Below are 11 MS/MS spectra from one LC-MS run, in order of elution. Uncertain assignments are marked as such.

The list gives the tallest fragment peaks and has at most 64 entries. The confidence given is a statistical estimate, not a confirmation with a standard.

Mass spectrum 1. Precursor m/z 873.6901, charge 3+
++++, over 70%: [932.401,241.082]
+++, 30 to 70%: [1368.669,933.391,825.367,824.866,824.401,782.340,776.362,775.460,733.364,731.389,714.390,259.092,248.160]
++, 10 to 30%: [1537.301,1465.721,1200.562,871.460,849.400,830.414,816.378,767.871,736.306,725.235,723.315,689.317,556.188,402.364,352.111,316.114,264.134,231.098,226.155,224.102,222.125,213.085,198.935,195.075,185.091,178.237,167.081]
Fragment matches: 231.098 (a2); 241.082 (b2-H2O); 248.160 (y2); 259.092 (b2); 316.114 (EEG internal); 556.188 (b5-H2O); 731.389 (y6); 733.364 (y14-H3PO4^2+); 782.340 (y14^2+); 871.460 (y8-H3PO4); 1200.562 (y11-H3PO4); 1368.669 (y13-H3PO4); 1465.721 (y14-H3PO4)
ID: EEEEGAAATS(+79.97)PPAEEAAS(+79.97)PEKETK as its M+1 isotope
Confidence: medium, 80%
Could also be: EEEEGAAAT(+79.97)SPPAEEAAS(+79.97)PEKETK as its M+1 isotope [very low, 10%]
The site of the modification is ambiguous.

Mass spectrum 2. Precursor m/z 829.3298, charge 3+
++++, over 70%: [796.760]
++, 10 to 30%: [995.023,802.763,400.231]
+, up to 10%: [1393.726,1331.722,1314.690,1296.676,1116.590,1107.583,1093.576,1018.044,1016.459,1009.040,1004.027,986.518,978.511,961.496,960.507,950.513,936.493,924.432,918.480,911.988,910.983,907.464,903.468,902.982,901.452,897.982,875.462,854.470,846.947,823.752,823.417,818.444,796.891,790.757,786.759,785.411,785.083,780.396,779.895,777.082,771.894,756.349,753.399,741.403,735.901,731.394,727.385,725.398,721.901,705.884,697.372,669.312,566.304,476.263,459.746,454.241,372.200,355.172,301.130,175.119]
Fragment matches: 175.119 (y1); 669.312 (y5); 756.349 (y6); 924.432 (y8)
ID: VSTGDTSPC(+57.02)GTEDSS(+79.97)PASPMHER as its M+1 isotope
Confidence: very low, 25%
Could also be: VSTGDTS(+79.97)PC(+57.02)GTEDSSPASPMHER as its M+1 isotope [very low, 15%]; VSTGDTSPC(+57.02)GTEDS(+79.97)SPASPMHER as its M+1 isotope [very low, 5%]; none of these [low, 55%]
The site of the modification is ambiguous.

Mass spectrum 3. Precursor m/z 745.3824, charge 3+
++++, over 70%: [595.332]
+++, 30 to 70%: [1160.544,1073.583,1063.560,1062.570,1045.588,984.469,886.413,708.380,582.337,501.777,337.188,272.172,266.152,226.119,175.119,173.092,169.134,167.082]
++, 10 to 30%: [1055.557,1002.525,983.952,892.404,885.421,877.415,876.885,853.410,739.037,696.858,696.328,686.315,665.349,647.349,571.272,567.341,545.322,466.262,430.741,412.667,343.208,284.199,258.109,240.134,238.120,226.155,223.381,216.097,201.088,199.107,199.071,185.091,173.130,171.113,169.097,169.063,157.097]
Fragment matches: 175.119 (y1); 240.134 (APA internal); 266.152 (PPA internal); 272.172 (y2); 337.188 (PPAA internal); 343.208 (y3); 430.741 (b9^2+); 466.262 (b10^2+); 501.777 (b11^2+); 582.337 (y6); 595.332 (b6); 708.380 (y8-H3PO4); 739.037 (p-H2O^3+); 1045.588 (a12); 1062.570 (y12-H3PO4); 1073.583 (b12); 1160.544 (y12)
ID: RAPAAQPPAAAAPSAVGS(+79.97)PAAAPR as its M+1 isotope
Confidence: fairly high, 90%

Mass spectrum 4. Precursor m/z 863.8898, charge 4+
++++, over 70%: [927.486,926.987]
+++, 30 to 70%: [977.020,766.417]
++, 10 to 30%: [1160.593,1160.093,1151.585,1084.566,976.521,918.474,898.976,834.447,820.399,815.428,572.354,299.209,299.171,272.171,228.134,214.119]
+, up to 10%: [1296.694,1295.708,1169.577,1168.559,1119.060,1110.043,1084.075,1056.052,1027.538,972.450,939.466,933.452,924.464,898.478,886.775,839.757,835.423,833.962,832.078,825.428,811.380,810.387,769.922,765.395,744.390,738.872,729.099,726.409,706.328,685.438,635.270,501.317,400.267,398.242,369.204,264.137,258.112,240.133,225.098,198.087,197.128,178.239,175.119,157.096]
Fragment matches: 157.096 (b2); 175.119 (y1); 214.119 (b3); 228.134 (GGL internal); 272.171 (y2); 299.171 (GGLA internal); 398.242 (b5); 400.267 (y3); 501.317 (y4); 572.354 (y5); 685.438 (y6); 726.409 (y13^2+); 769.922 (y14^2+); 833.962 (y15^2+); 898.478 (y16^2+); 898.976 (y16^2+ iso1); 918.474 (y17-NH3^2+); 926.987 (y17^2+); 927.486 (y17^2+ iso1); 976.521 (y18^2+); 977.020 (y18^2+ iso1); 1084.075 (y21^2+); 1295.708 (y12)
ID: VGGLAS(+79.97)GTGS(+79.97)ATS(+79.97)GGTVGEQSRPGAQEQLATKPR
Confidence: very low, 15%
Could also be: VGGLASGT(+79.97)GS(+79.97)ATS(+79.97)GGTVGEQSRPGAQEQLATKPR [very low, 10%]; VGGLAS(+79.97)GT(+79.97)GS(+79.97)ATSGGTVGEQSRPGAQEQLATKPR [very low, 10%]; VGGLAS(+79.97)GT(+79.97)GSATS(+79.97)GGTVGEQSRPGAQEQLATKPR [very low, 10%]; none of these [low, 55%]
The site of the modification is ambiguous.

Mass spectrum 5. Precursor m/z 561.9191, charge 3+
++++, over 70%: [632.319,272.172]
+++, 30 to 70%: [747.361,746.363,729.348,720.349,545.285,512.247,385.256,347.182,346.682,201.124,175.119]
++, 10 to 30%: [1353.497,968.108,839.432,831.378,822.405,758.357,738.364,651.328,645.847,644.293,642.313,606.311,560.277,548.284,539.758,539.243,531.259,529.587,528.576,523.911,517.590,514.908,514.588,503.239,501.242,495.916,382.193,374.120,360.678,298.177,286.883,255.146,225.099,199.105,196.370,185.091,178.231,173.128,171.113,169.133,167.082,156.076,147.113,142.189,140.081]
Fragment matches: 175.119 (y1); 255.146 (y2-NH3); 272.172 (y2); 382.193 (b3); 385.256 (y3); 545.285 (y4); 632.319 (y5); 738.364 (b7-H3PO4); 746.363 (y6); 747.361 (y6 iso1)
ID: LMHSSS(+79.97)LTNSC(+57.02)IPR as its M+1 isotope
Confidence: low, 50%
Could also be: LMHSS(+79.97)SLTNSC(+57.02)IPR as its M+1 isotope [very low, 20%]; LMHS(+79.97)SSLTNSC(+57.02)IPR as its M+1 isotope [very low, 20%]
The site of the modification is ambiguous.

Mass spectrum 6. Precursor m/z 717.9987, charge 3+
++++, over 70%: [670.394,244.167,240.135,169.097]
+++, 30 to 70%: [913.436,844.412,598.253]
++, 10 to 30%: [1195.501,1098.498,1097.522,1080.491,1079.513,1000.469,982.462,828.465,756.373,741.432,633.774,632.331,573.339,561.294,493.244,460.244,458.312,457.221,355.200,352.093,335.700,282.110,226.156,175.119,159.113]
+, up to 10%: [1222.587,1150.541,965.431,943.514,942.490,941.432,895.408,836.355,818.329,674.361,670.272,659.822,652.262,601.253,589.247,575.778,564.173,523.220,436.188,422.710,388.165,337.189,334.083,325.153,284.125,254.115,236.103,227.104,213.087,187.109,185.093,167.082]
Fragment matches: 159.113 (a2); 169.097 (b2-H2O); 175.119 (y1); 187.109 (b2); 284.125 (APD internal); 335.700 (y6^2+); 388.165 (SYH internal); 458.312 (y4); 573.339 (y5); 670.394 (y6); 741.432 (y7); 756.373 (b7-H3PO4); 828.465 (y8); 982.462 (b9-H3PO4)
ID: SVSYHLS(+79.97)PEENSAPDALVR as its M+1 isotope
Confidence: fairly high, 90%

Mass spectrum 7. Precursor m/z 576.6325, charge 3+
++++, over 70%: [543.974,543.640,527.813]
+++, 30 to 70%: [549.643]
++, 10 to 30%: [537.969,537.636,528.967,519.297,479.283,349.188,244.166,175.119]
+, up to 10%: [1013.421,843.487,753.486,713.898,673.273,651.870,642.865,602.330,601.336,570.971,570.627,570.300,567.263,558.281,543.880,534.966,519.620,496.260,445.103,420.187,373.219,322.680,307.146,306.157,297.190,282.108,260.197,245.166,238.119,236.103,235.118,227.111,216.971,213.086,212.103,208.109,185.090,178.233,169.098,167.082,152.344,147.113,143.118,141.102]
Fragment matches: 175.119 (y1); 238.119 (b4-NH3^2+); 373.219 (y3); 479.283 (y8^2+); 519.297 (y9-NH3^2+); 527.813 (y9^2+); 543.640 (p-H3PO4^3+); 543.974 (p-H3PO4^3+ iso1); 570.300 (p-H2O^3+); 570.627 (p-NH3^3+); 642.865 (y11-H3PO4^2+); 673.273 (b5); 843.487 (y7-NH3)
ID: TSRFT(+79.97)PPAFIRPTR as its M+1 isotope
Confidence: low, 45%
Could also be: TS(+79.97)RFTPPAFIRPTR as its M+1 isotope [very low, 15%]; T(+79.97)SRFTPPAFIRPTR as its M+1 isotope [very low, 15%]; none of these [very low, 25%]
The site of the modification is ambiguous.

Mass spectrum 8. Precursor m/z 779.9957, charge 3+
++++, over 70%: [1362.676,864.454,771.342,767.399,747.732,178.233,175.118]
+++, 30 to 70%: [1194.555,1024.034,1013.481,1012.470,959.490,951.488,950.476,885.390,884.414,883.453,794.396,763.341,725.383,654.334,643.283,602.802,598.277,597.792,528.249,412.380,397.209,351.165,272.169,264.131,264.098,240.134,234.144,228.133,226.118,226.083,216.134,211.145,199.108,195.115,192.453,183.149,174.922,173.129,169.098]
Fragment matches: 199.108 (y3^2+); 216.134 (y2-H2O); 234.144 (y2); 397.209 (y3); 528.249 (y4); 643.283 (y5); 771.342 (y6); 884.414 (y7); 1012.470 (y8); 1013.481 (y8 iso1)
ID: SSS(+79.97)S(+79.97)PQHLNVQQLQDMYSK as its M+1 isotope
Confidence: very low, 25%
Could also be: S(+79.97)SSS(+79.97)PQHLNVQQLQDMYSK as its M+1 isotope [very low, 25%]; SS(+79.97)SS(+79.97)PQHLNVQQLQDMYSK as its M+1 isotope [very low, 20%]; S(+79.97)SS(+79.97)SPQHLNVQQLQDMYSK as its M+1 isotope [very low, 5%]; none of these [very low, 25%]
The site of the modification is ambiguous.

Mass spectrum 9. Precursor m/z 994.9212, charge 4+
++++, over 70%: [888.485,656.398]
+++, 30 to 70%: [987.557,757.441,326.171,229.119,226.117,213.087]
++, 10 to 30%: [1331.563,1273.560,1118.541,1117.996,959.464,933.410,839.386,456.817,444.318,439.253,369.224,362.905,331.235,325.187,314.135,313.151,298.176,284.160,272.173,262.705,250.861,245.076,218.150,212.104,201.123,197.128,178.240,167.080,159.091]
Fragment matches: 201.123 (a2); 218.150 (y2); 229.119 (b2); 314.135 (TPD internal); 326.171 (PDI internal); 331.235 (y3); 439.253 (PDIL internal); 444.318 (y4); 656.398 (y6); 757.441 (y7); 888.485 (y8); 987.557 (y9)
ID: IDEPNT(+79.97)PYHNMIGDDEDAYSDSEGNEVMTPDILAK as its M+1 isotope
Confidence: low, 40%
Could also be: IDEPNTPYHNMIGDDEDAYSDS(+79.97)EGNEVMTPDILAK as its M+1 isotope [very low, 5%]; none of these [low, 55%]
The site of the modification is ambiguous.

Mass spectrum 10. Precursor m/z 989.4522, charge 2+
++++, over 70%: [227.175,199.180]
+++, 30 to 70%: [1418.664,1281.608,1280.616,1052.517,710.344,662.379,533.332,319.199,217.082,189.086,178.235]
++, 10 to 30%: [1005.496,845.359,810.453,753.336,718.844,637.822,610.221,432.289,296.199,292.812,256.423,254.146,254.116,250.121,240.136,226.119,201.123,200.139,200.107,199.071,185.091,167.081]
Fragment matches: 189.086 (SE-CO internal); 199.071 (SE-H2O internal); 199.180 (a2); 200.139 (y2-H2O); 201.123 (y2-NH3); 217.082 (SE internal); 227.175 (b2); 296.199 (b3-H2O); 319.199 (y3); 432.289 (y4); 533.332 (y5); 662.379 (y6); 718.844 (y13-H3PO4^2+); 1052.517 (y9); 1280.616 (y11); 1281.608 (y11 iso1)
ID: LISESS(+79.97)PMNEFETLTAK as its M+1 isotope
Confidence: fairly high, 85%
Could also be: LISES(+79.97)SPMNEFETLTAK as its M+1 isotope [very low, 10%]
The site of the modification is ambiguous.

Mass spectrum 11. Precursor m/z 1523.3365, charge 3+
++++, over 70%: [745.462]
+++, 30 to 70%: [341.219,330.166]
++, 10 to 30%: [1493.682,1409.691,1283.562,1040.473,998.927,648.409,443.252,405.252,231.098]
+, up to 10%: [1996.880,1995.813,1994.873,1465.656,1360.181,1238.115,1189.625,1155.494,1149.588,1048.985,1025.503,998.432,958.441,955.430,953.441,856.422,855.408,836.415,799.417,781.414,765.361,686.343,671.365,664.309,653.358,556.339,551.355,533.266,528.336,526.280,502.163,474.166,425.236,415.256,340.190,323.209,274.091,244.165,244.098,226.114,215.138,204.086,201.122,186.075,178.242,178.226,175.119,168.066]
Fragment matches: 175.119 (y1); 215.138 (a2); 533.266 (y4); 653.358 (b13-H3PO4^2+); 664.309 (y5); 765.361 (y6); 953.441 (y8); 1040.473 (y9); 1155.494 (y10); 1283.562 (y11); 1493.682 (y13); 1994.873 (y17)
ID: EIAS(+79.97)PSSPVKVEVTITDQALES(+79.97)MPEDC(+57.02)PIQDSSTTMQTER as its M+1 isotope
Confidence: very low, 20%
Could also be: EIAS(+79.97)PSS(+79.97)PVKVEVTITDQALESMPEDC(+57.02)PIQDSSTTMQTER as its M+1 isotope [very low, 15%]; EIAS(+79.97)PSSPVKVEVT(+79.97)ITDQALESMPEDC(+57.02)PIQDSSTTMQTER as its M+1 isotope [very low, 10%]; EIASPSS(+79.97)PVKVEVTITDQALES(+79.97)MPEDC(+57.02)PIQDSSTTMQTER as its M+1 isotope [very low, 10%]; none of these [low, 45%]
The site of the modification is ambiguous.

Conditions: Derived from Mus musculus. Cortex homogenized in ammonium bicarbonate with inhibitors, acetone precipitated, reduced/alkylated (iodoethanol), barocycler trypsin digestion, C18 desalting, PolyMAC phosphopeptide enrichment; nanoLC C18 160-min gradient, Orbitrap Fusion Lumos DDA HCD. Experimental condition: strain: C57; material: sensorimotor cortex homogenate; treatment: monomeric alpha-synuclein (control); time: 3 months post-injection; extract: phosphopeptide enrichment (PolyMAC). The protease here was trypsin. Measured on Orbitrap Fusion Lumos (HCD).